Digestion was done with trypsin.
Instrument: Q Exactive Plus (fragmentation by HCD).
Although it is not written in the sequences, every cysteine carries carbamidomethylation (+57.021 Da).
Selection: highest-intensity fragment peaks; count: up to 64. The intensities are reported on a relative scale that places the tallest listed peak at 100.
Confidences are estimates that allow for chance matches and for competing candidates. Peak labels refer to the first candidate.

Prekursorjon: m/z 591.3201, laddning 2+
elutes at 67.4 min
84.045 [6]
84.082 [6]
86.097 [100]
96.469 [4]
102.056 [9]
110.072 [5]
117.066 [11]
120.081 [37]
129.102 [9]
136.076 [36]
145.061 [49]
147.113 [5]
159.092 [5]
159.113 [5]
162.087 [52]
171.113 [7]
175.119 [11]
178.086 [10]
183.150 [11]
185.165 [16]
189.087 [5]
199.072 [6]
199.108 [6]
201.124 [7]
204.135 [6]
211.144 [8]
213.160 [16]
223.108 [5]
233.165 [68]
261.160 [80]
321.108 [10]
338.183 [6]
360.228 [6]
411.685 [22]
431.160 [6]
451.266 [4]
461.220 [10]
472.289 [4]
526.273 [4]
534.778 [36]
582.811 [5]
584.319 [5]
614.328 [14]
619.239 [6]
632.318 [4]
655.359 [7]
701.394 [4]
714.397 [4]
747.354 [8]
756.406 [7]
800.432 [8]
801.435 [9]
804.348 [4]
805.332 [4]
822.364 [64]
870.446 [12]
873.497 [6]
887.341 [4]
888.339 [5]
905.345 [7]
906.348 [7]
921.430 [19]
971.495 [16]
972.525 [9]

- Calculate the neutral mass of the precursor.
  By the relation M = (m/z − 1.00728) × 2, M is 1180.626 Da.

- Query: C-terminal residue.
  Arginine, i.e. R.

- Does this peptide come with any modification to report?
  No, none.

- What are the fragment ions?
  {"immonium L/I": 86.097, "immonium F": 120.081, "immonium Y": 136.076, "y1": 175.119, "a2": 183.150, "b2": 211.144, "y9^2": 534.778, "prec-NH3^2": 582.811, "y4": 584.319, "y5": 655.359, "y6": 756.406, "y7": 870.446, "y8": 971.495}

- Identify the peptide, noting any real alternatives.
  - LPTNTAYFVR [99%]

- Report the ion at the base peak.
  m/z 86.097 represents immonium L/I, namely the immonium ion of leucine or isoleucine.

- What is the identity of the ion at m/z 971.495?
  The ion observed at m/z 971.495 is y8. It represents the last 8 residues (TNTAYFVR), charge 1+.

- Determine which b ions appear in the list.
  b2.